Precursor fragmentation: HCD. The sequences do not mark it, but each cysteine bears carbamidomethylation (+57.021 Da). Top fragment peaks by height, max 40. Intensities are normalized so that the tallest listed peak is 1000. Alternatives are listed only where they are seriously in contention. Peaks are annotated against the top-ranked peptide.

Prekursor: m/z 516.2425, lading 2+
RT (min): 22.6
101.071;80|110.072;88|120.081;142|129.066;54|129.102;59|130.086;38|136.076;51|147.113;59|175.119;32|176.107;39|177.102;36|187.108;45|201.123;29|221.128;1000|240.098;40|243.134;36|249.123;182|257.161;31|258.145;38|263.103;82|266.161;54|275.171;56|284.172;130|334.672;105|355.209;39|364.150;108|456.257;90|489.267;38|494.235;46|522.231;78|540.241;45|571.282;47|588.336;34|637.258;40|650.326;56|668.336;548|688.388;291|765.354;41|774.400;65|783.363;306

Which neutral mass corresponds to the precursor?
From (m/z − 1.00728) × 2 we get 1030.470 Da.

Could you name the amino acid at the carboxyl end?
Lysine, K.

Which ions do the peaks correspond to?
y1 at 147.113; y2 at 284.172; y3 at 355.209; y4 at 456.257; y5 at 571.282; y6 at 668.336; y6++ at 334.672; y7 at 783.363; b2 at 249.123; b3 at 364.150; y1-H2O at 129.102; y1-NH3 at 130.086; y2-H2O at 266.161; y6-H2O at 650.326; y7-H2O at 765.354; a2 at 221.128; int FD at 263.103; int PDTAH at 522.231; imm H at 110.072; imm F at 120.081

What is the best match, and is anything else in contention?
TFDPDTAHK, probability 0.99